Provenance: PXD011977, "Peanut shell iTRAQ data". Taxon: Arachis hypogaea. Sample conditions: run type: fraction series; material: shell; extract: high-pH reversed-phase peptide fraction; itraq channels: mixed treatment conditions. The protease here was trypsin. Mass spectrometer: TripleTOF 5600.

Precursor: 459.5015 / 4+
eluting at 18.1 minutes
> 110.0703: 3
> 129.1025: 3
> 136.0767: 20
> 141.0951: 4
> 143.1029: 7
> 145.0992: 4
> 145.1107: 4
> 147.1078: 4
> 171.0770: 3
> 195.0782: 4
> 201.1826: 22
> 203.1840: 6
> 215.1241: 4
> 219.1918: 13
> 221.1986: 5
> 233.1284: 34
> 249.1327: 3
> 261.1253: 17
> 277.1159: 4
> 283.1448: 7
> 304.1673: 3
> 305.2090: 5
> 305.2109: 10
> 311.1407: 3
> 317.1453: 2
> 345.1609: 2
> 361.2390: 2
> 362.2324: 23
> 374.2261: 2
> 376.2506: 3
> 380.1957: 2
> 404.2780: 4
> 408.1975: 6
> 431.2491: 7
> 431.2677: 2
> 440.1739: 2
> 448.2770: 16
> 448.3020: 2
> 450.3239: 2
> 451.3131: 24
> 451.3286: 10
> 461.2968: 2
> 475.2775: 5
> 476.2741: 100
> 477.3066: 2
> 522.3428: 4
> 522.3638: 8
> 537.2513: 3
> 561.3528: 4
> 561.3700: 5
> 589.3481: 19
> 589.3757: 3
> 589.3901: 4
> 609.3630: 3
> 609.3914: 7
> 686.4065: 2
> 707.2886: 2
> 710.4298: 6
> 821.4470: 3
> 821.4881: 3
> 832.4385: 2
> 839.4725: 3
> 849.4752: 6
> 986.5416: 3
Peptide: (itraq8)-GNIPYFETSAK(itraq8)
Estimated confidence: toss-up, 50%
Not ruled out: (itraq8)-GNLPYFETSAK(itraq8) - toss-up, 50%
Mass alone cannot separate the I and L versions.
Fragment matches under the best match: 451.3131: y1, 609.3914: y3, 710.4298: y4, 839.4725: y5, 986.5416: y6, 362.2324: b1, 476.2741: b2, 589.3481: b3, 686.4065: b4, 849.4752: b5, 832.4385: b5-NH3, 448.2770: a2, 561.3700: a3, 277.1159: int FE, 136.0767: imm. Y, 305.2109: cleaved tag